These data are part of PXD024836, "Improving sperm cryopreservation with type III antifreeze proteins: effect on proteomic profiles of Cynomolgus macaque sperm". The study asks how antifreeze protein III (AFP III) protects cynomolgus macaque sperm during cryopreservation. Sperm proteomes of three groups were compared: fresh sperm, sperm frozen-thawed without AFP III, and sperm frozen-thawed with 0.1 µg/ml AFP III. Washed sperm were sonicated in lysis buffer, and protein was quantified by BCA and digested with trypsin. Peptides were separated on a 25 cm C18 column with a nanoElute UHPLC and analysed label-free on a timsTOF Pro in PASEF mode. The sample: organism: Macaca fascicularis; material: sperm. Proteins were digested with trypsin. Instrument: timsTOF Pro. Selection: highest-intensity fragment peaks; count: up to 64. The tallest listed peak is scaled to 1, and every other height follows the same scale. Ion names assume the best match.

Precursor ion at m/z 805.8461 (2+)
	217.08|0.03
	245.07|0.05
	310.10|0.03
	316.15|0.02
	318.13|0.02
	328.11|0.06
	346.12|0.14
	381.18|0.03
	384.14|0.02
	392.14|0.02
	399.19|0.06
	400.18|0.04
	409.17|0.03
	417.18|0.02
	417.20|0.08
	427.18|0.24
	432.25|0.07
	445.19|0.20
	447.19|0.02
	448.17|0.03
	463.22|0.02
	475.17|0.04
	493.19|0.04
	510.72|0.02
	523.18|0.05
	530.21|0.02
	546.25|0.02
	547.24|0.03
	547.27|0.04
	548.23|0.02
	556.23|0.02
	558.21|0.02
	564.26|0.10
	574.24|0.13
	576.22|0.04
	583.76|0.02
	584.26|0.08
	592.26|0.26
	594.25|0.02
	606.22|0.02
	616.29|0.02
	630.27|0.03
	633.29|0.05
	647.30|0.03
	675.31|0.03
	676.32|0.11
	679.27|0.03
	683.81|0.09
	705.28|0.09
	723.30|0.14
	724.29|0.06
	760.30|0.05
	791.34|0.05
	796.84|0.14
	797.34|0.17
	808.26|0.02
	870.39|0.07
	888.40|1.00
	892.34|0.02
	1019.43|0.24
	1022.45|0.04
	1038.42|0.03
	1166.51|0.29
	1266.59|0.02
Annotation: 432.25 (y3); 547.27 (y4); 676.32 (y5); 791.34 (y6); 888.40 (y7); 1019.43 (y8); 1166.51 (y9); 583.76 (y9(2+)); 633.29 (y10(2+)); 683.81 (y11(2+)); 245.07 (b2); 346.12 (b3); 445.19 (b4); 592.26 (b5); 723.30 (b6); 870.39 (y7-H2O); 328.11 (b3-H2O); 427.18 (b4-H2O); 574.24 (b5-H2O); 705.28 (b6-H2O); 217.08 (a2); 564.26 (a5); 796.84 (parent-H2O(2+)); 797.34 (parent-NH3(2+)); 316.15 (int. DTV); 530.21 (int. EDER)
Rank 1: EDTVFMPDEDERK
Probability: 99%
Mods: none | Elemental formula: C67H103N17O27S | Precursor error: -9.5 ppm | Bond coverage: 9 of 12 | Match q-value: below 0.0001 | Measured neutral mass: 1609.678 Da | Order not fixed by the main ion series: E1-D2, E11-K13